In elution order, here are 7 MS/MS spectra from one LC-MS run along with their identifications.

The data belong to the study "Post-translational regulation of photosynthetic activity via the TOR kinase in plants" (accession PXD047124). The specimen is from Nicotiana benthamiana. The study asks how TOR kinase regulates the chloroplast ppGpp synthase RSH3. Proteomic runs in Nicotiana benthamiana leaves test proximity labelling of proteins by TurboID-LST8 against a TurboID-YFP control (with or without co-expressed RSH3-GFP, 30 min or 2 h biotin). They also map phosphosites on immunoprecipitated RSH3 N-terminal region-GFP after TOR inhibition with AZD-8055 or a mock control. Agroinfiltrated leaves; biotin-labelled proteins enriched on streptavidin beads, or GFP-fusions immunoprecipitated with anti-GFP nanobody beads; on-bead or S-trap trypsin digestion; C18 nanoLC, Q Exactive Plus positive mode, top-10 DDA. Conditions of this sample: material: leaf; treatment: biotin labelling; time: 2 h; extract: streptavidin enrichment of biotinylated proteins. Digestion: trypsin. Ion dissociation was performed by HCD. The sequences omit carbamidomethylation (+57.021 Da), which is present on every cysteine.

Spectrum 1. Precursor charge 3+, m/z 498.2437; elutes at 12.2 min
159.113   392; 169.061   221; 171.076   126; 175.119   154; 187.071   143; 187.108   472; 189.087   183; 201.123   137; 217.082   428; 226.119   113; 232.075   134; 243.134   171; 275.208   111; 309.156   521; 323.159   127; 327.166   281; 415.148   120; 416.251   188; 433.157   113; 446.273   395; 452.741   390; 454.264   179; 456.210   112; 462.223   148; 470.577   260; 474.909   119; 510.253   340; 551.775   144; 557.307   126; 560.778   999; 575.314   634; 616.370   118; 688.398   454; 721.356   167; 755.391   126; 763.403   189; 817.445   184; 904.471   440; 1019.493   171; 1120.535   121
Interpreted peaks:
| m/z | ion |
|---|---|
| 159.11 | internal-SV-CO |
| 169.06 | b2-H2O |
| 187.07 | b2 |
| 187.11 | internal-SV |
| 189.09 | internal-TD-CO |
| 201.12 | internal-VT |
| 217.08 | internal-TD |
| 243.13 | internal-EI |
| 275.21 | y2 |
| 433.16 | internal-TDSE |
| 446.27 | y4 |
| 452.74 | y8++ |
| 456.21 | b5-H2O |
| 510.25 | y9++ |
| 551.78 | y10-H2O++ |
| 557.31 | y5-H2O |
| 560.78 | y10++ |
| 575.31 | y5 |
| 688.40 | y6 |
| 817.45 | y7 |
| 904.47 | y8 |
| 1019.49 | y9 |
Top candidate: EGSVTDSEIEGNKK
Probability correct: 99%
Mods: none | Protein match: Isoflavone 2'-hydroxylase-like (LOC104242824, A0A1U7YBQ6) | Protein positions: 272-285

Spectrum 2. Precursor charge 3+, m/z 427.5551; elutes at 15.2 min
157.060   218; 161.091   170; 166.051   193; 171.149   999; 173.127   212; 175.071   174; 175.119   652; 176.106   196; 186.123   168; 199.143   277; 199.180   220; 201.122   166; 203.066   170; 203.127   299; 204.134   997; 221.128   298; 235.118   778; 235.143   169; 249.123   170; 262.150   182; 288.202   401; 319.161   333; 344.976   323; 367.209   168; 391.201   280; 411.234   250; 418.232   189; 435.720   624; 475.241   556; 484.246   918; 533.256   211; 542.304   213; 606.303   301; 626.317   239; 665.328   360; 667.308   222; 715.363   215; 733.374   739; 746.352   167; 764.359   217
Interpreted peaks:
| m/z | ion |
|---|---|
| 171.15 | a2 |
| 173.13 | internal-TV-CO |
| 186.12 | y2-H2O |
| 199.14 | b2 |
| 201.12 | internal-TV |
| 204.13 | y2 |
| 235.12 | internal-PH |
| 319.16 | y3 |
| 418.23 | y4 |
| 435.72 | y8++ |
| 475.24 | y9-H2O++ |
| 484.25 | y9++ |
| 533.26 | y5 |
| 715.36 | y7-H2O |
| 733.37 | y7 |
Top candidate: VVDPHTVDVDGK
Probability correct: 99%
Mods: none

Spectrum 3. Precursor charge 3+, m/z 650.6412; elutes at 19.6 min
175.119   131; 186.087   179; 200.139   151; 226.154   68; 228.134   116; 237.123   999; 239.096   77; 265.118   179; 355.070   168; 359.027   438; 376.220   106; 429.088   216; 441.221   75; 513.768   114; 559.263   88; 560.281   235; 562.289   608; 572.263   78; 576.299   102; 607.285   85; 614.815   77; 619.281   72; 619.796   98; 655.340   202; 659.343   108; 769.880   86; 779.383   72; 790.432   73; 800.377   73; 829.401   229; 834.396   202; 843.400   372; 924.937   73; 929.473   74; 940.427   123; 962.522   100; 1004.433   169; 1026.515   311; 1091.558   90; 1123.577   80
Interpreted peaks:
| m/z | ion |
|---|---|
| 237.12 | a2 |
| 265.12 | b2 |
| 376.22 | y3 |
| 576.30 | y5 |
| 614.82 | y11++ |
| 769.88 | y14-H2O++ |
| 790.43 | y7 |
| 834.40 | y15-H2O++ |
| 843.40 | y15++ |
| 924.94 | y16++ |
| 962.52 | y9 |
| 1091.56 | y10 |
Top candidate: TYEEQAHETATLAETQK
Probability correct: 99%
Mods: none

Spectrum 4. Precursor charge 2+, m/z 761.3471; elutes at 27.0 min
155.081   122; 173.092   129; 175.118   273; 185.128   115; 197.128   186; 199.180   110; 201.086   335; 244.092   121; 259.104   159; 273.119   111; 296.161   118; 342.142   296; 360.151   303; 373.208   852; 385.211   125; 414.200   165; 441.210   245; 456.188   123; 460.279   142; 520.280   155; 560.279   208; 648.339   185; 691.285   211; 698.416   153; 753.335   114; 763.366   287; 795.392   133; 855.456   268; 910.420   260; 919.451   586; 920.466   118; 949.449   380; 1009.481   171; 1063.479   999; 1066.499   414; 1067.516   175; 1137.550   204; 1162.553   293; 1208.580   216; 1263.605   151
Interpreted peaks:
| m/z | ion |
|---|---|
| 244.09 | internal-DQ |
| 259.10 | b3 |
| 273.12 | internal-GNT |
| 342.14 | b4-H2O |
| 360.15 | b4 |
| 373.21 | y3 |
| 441.21 | b5-H2O |
| 520.28 | y4 |
| 648.34 | y5 |
| 763.37 | y6 |
| 949.45 | y7 |
| 1063.48 | y8 |
| 1162.55 | y9 |
| 1263.61 | y10 |
Top candidate: SGNTVNWDQFPEK
Probability correct: 90%
Mods: none

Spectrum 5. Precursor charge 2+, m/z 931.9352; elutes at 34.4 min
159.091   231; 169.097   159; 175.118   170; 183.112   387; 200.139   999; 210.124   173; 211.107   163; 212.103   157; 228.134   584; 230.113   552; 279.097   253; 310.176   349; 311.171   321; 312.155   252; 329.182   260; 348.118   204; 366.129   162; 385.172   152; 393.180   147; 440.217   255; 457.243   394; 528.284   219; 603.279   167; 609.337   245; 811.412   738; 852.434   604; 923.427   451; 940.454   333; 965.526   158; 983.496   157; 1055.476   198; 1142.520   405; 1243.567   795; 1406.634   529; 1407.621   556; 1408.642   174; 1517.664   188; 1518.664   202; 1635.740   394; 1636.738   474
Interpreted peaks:
| m/z | ion |
|---|---|
| 159.09 | immonium W |
| 200.14 | a2 |
| 210.12 | b2-H2O |
| 211.11 | b2-NH3 |
| 212.10 | internal-TQ-H2O |
| 228.13 | b2 |
| 230.11 | internal-TQ |
| 310.18 | y2 |
| 311.17 | b3-H2O |
| 312.16 | b3-NH3 |
| 329.18 | b3 |
| 393.18 | internal-TQY |
| 440.22 | b4-NH3 |
| 457.24 | b4 |
| 528.28 | y4 |
| 603.28 | b5-NH3 |
| 811.41 | y6 |
| 923.43 | b8 |
| 940.45 | y7 |
| 1055.48 | y8 |
| 1142.52 | y9 |
| 1243.57 | y10 |
| 1406.63 | b12 |
| 1517.66 | y12-NH3 |
| 1518.66 | y12-NH3 13C |
| 1635.74 | y13 |
| 1636.74 | y13 13C |
Top candidate: QVTQYTSDEPWAFYK
Probability correct: 99%
Mods: none | Protein match: Aminoaldehyde dehydrogenase 1-like (LOC107782625, A0A1S3Z3K0) | Protein positions: 485-499

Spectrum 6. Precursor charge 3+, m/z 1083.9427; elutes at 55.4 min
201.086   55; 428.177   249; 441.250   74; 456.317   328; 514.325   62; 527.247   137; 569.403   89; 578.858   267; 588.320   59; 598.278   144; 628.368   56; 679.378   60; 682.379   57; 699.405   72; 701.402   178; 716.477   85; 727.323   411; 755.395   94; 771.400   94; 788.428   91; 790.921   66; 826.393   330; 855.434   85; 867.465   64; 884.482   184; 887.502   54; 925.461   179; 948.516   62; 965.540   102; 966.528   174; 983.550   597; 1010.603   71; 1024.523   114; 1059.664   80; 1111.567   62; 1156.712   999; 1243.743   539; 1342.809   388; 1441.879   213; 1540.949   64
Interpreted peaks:
| m/z | ion |
|---|---|
| 201.09 | internal-AE |
| 428.18 | internal-PSQD |
| 441.25 | internal-PPFV |
| 456.32 | y4 |
| 514.33 | b5 |
| 527.25 | internal-PSQDV |
| 569.40 | y5 |
| 578.86 | y10++ |
| 588.32 | internal-PPFVF |
| 598.28 | internal-PSQDVA |
| 628.37 | b6 |
| 682.38 | b7-NH3 |
| 699.41 | b7 |
| 701.40 | internal-PPFVFL |
| 716.48 | y6 |
| 867.47 | b9-NH3 |
| 884.48 | b9 |
| 965.54 | b10-H2O |
| 966.53 | b10-NH3 |
| 983.55 | b10 |
| 1059.66 | y9 |
| 1156.71 | y10 |
| 1243.74 | y11 |
| 1342.81 | y12 |
| 1441.88 | y13 |
| 1540.95 | y14 |
Top candidate: IVSTLNAGQVPSQDVAEVVVSPPFVFLPLVK
Probability correct: 90%
Mods: none | Protein match: Triosephosphate isomerase, cytosolic (LOC104240174, A0A1U7XMH5) | Protein positions: 23-53

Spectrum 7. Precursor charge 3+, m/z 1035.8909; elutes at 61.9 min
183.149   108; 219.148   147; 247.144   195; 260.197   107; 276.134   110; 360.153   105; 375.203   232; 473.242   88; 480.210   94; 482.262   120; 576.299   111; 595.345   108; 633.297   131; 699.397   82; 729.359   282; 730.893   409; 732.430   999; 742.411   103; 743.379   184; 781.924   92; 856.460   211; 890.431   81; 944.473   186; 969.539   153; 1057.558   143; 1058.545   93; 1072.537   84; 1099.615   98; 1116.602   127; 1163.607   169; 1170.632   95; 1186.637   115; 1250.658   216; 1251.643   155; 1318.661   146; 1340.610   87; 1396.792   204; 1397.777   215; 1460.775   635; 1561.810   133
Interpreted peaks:
| m/z | ion |
|---|---|
| 219.15 | a2 |
| 247.14 | b2 |
| 260.20 | y2 |
| 276.13 | internal-FQ |
| 360.15 | internal-PFD |
| 375.20 | b3 |
| 473.24 | internal-IPFD |
| 482.26 | internal-PDGVI |
| 595.35 | internal-PDGVIL |
| 730.89 | y13++ |
| 732.43 | y6 |
| 743.38 | b7 |
| 856.46 | b8 |
| 969.54 | b9 |
| 1099.62 | y10-CH4SO |
| 1116.60 | b10 |
| 1163.61 | y10 |
| 1186.64 | b11-NH3 |
| 1250.66 | y11 |
| 1318.66 | b12 |
| 1460.78 | y13 |
| 1561.81 | y14 |
Top candidate: VFQPDGVILFSDILTPLSGM[+15.9949]NIPFDIIK
Probability correct: 90%
Mods: oxidation on M20